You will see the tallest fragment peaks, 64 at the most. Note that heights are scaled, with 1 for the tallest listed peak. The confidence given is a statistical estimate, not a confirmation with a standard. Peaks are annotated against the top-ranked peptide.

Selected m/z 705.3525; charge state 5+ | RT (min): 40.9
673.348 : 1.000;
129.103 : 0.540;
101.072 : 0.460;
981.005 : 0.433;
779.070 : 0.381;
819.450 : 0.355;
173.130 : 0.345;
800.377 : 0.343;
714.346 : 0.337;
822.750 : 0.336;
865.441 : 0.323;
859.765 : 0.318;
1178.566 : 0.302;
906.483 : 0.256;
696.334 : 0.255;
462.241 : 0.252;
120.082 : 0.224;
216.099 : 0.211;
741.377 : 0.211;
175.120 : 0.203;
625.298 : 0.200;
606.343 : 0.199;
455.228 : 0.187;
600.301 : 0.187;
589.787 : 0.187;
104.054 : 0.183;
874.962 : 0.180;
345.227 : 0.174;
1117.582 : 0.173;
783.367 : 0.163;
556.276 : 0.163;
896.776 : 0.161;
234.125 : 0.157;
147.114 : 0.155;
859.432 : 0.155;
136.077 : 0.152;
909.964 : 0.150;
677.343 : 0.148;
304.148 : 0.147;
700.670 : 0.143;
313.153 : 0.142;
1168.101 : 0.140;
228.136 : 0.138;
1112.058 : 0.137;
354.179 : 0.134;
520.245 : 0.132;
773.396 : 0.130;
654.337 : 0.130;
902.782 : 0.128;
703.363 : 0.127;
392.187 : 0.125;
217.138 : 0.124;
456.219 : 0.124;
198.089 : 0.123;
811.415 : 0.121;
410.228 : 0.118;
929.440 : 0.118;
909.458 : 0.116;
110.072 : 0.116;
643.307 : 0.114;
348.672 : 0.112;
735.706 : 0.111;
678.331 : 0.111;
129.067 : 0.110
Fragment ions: 101.072 [Q immonium]; 104.054 [M immonium]; 120.082 [F immonium]; 175.120 [y1]; 198.089 [internal SQ-H2O]; 216.099 [internal SQ]; 228.136 [internal LN]; 345.227 [y3]; 354.179 [internal PQQ]; 455.228 [b4]; 556.276 [b5]; 589.787 [y10++]; 606.343 [y5]; 625.298 [b6-H2O]; 643.307 [b6]; 654.337 [y17+++]; 696.334 [b7-H2O]; 703.363 [y18+++]; 714.346 [b7]; 741.377 [y19+++]; 773.396 [y13-H2O++]; 779.070 [y20+++]; 783.367 [b8-H2O]; 822.750 [y21+++]; 865.441 [y7]; 874.962 [y15++]; 929.440 [b9]; 981.005 [y17++]; 1168.101 [y20++]; 1178.566 [y10]
Proposed sequence: TPQQTSASQQMLNFPDKGKEKPTDMQNFGLR [99%]
Modifications: none
Theoretical neutral mass: 3521.7031 Da
Precursor error: +6.5 ppm
Backbone bonds with an ion: 16 of 30
Protein match: SWI/SNF complex subunit SMARCC2 (SMARCC2, Q8TAQ2)
Residues: 548-578
Taxon: Homo sapiens
Measured neutral mass: 3521.726 Da
Order not fixed by the main ion series: T1-Q4, S8-Q9, P15-D16, K17-K21, P22-D24, M25-Q26, N27-F28, G29-L30

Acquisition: The sample was taken from Homo sapiens. Sample conditions: treatment: BRG1 immunoprecipitation; extract: chromatin-bound proteins (RIME); method: Q Exactive HF, data-dependent MS2, label-free. Enzymatic digestion was performed using trypsin. The technique used to fragment the peptides was HCD.